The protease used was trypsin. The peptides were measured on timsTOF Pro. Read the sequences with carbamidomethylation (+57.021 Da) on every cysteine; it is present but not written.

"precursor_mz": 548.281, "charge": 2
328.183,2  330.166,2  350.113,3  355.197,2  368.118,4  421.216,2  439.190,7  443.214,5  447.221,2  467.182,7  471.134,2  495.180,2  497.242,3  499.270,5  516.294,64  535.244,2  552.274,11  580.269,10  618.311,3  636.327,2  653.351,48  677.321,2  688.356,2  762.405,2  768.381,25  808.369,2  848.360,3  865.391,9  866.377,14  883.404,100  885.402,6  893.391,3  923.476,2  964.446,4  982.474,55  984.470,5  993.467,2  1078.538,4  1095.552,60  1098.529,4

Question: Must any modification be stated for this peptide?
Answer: Nope.

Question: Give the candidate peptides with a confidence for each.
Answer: IVDDHPLMR 0.99

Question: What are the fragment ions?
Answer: 516.294 -> y4 | 653.351 -> y5 | 768.381 -> y6 | 883.404 -> y7 | 982.474 -> y8 | 328.183 -> b3 | 443.214 -> b4 | 580.269 -> b5 | 677.321 -> b6 | 499.270 -> y4-17 | 636.327 -> y5-17 | 865.391 -> y7-18 | 866.377 -> y7-17 | 552.274 -> a5 | 1095.552 -> prec | 368.118 -> DDH internal | 467.182 -> VDDH internal

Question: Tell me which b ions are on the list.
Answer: b3, b4, b5 and b6.

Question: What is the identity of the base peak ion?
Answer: The peak at m/z 883.404 comes from y7, that is, the last 7 residues (DDHPLMR), charge 1+.